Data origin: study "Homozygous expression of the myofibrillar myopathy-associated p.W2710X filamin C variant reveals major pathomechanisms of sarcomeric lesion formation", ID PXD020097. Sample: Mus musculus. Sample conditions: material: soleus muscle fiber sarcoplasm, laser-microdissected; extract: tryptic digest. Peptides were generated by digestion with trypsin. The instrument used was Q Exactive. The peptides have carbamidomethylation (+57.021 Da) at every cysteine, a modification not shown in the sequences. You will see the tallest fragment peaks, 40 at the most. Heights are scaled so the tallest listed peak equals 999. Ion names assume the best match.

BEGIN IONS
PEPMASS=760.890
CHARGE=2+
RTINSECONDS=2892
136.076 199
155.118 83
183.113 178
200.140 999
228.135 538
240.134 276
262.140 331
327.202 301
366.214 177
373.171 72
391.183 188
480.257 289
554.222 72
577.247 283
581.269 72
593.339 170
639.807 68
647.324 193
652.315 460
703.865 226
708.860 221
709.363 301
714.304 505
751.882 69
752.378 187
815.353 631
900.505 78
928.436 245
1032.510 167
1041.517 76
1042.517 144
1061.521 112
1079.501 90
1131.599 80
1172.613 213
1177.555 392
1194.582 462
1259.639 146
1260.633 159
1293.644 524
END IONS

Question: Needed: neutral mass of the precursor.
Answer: Subtract 1.00728 from the m/z and multiply the result by 2: 1519.765 Da.

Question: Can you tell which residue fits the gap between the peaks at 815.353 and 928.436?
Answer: Gap of 113.083 observed, consistent with residue mass 113.084 for leucine or isoleucine (L/I).

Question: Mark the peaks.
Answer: 262.140 (y(2) +KD), 391.183 (y(3) +E), 577.247 (y(5) +GE), 714.304 (y(6) +H), 815.353 (y(7) +T), 928.436 (y(8) +I), 1041.517 (y(9) +I), 1194.582 (y(10) +H[+15.9949]), 1293.644 (y(11) +V), 647.324 (y(11)++), 703.865 (y(12)++ +L), 228.135 (b(2) +NL), 327.202 (b(3) +V), 480.257 (b(4) +H[+15.9949]), 593.339 (b(5) +I), 1259.639 (b(11)), 373.171 (y(3)-H2O), 1177.555 (y(10)-NH3), 200.140 (a(2)), 751.882 (precursor-H2O++), 752.378 (precursor-NH3++), 366.214 (internal LVH[+15.9949]), 1260.633 (b(11) iso1)

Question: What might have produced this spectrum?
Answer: NLVH[+15.9949]IITHGEEKD, probable, 90%

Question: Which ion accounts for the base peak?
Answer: Assignment for m/z 200.140: a(2), i.e. the first 2 residues (NL), charge 1+, minus CO.

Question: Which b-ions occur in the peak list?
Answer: b2, b3, b4, b5 and b11.

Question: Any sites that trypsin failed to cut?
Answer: After K12; 1 in total.

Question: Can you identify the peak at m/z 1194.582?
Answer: m/z: 1194.582 | Ion: y(10) | Description: the last 10 residues (HIITHGEEKD), charge 1+